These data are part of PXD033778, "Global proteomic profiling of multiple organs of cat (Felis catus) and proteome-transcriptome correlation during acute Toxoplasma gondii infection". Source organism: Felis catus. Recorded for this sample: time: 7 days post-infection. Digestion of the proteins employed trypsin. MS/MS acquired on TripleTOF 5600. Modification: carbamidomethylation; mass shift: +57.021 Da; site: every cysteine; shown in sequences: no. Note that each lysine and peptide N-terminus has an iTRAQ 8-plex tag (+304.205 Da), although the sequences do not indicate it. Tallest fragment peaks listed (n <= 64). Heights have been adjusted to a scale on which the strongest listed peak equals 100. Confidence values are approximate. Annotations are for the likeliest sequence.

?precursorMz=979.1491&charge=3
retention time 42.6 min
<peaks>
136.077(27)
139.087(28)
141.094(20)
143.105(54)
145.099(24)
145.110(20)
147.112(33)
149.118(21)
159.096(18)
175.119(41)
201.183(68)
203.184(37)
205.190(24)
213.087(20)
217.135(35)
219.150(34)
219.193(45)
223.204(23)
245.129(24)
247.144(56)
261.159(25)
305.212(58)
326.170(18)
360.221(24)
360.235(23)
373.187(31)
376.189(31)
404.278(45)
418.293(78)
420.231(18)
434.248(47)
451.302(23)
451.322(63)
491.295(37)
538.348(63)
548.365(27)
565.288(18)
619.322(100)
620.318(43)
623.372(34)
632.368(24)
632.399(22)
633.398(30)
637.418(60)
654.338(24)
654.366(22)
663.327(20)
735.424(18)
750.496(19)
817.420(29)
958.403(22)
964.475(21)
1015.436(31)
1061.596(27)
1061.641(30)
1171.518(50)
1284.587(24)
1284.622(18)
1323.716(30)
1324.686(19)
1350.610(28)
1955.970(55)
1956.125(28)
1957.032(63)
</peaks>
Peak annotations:
ion	m/z
y1 +K	451.322
y2 +S	538.348
y3 +V	637.418
y4 +I	750.496
b1 +W	491.295
b2 +Y	654.366
b3 +Y	817.420
b4 +F	964.475
b8-H2O	1350.610
immonium Y	136.077
whole tag	305.212
Shortlist:
- WYYFDDSSVSTASEDQIVSK: 0.90
Calculated monoisotopic mass: 2934.4385 Da; Precursor mass error: -4.4 ppm; Bond coverage: 8 of 19; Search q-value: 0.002; Measured neutral mass: 2934.425 Da; Residues whose order the peaks leave open: D5-Q16